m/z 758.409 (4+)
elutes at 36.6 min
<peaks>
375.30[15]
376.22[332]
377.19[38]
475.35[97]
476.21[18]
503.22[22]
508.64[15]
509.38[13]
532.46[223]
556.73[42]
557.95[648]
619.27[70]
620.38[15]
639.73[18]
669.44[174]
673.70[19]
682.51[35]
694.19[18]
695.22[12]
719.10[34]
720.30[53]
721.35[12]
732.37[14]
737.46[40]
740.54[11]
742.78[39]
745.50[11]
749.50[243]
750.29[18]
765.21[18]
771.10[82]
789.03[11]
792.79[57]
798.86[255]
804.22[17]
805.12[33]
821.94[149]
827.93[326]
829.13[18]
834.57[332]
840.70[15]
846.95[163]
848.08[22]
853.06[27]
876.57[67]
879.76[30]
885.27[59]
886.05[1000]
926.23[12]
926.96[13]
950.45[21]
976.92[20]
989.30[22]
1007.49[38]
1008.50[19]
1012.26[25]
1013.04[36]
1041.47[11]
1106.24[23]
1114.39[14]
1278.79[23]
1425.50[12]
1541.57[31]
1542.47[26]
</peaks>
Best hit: (+229.16)-K(+229.16)GEQGGVPPQAC(+57.02)PSTAGETTSGVK(+229.16), probability 0.99
Modified residues: a TMT 6/10/11-plex tag on the N-terminus, a TMT 6/10/11-plex tag on K1, carbamidomethylation on C12 and a TMT 6/10/11-plex tag on K24; Theoretical neutral mass: 3029.6060 Da; Cleavages seen: 11 of 23; Protein: Translation initiation factor eIF2B subunit delta (Eif2b4, Q61749)
Labelled peaks:
- y1, 376.22
- y1 isotope, 377.19
- y2, 475.35
- y2 isotope, 476.21
- y3, 532.46
- b7^2, 557.95
- y4, 619.27
- y4 isotope, 620.38
- y12^2, 682.51
- b10^2, 719.10
- y5, 720.30
- y5 isotope, 721.35
- b12^2, 834.57
- y15-H2O^2, 853.06
- y7, 950.45
- b15^2, 976.92
- y8, 1007.49
- y8 isotope, 1008.50
- b22^2, 1278.79

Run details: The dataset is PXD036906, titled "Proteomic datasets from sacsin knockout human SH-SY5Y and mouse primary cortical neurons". Source organism: Mus musculus. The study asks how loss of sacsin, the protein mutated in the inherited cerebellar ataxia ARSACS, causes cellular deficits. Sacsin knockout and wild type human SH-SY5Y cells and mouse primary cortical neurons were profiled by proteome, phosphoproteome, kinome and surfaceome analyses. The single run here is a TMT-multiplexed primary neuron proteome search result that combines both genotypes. Digested with trypsin. MS/MS fragmentation: CID. Fragments were measured at unit resolution, so match them within 0.5 m/z.